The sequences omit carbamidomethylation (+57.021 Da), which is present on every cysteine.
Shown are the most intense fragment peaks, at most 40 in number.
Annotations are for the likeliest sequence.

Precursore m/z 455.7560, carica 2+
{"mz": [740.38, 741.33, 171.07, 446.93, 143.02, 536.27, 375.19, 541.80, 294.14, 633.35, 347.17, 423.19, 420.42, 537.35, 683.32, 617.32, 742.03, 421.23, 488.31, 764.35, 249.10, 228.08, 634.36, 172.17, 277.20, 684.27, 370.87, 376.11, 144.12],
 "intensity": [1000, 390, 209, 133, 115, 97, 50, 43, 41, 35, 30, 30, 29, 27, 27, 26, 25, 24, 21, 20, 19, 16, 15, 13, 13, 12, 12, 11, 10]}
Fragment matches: 294.14 is y2 | 423.19 is y3 | 536.27 is y4 | 683.32 is y5 | 740.38 is y6 | 420.42 is y7^2 | 171.07 is b2 | 228.08 is b3 | 375.19 is b4 | 488.31 is b5 | 617.32 is b6 | 764.35 is b7 | 143.02 is a2 | 347.17 is a4 | 446.93 is precursor-H2O^2 | 376.11 is b4 iso1 | 537.35 is y4 iso1 | 684.27 is y5 iso1 | 741.33 is y6 iso1
Possible identities:
1. AVGFIEFK: 0.99
Chemical formula: C45H67N9O11; Precursor error: +1.6 ppm; Share of listed intensity explained: 92%; Backbone bonds with an ion: 7 of 7; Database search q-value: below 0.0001; Observed mass: 909.497 Da; Residues whose order the peaks leave open: none

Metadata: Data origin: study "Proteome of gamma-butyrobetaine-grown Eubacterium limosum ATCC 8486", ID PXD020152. The sample was obtained from Eubacterium limosum. Conditions of this sample: strain: ATCC 8486; genome: CP019962.1; material: cells; treatment: gamma-butyrobetaine as growth substrate; dose: 50 mM; medium: defined anaerobic low salt medium. Proteolysis was carried out with trypsin. Spectrometer: Orbitrap Fusion. Fragment masses are of low resolution, good to about 0.5 m/z.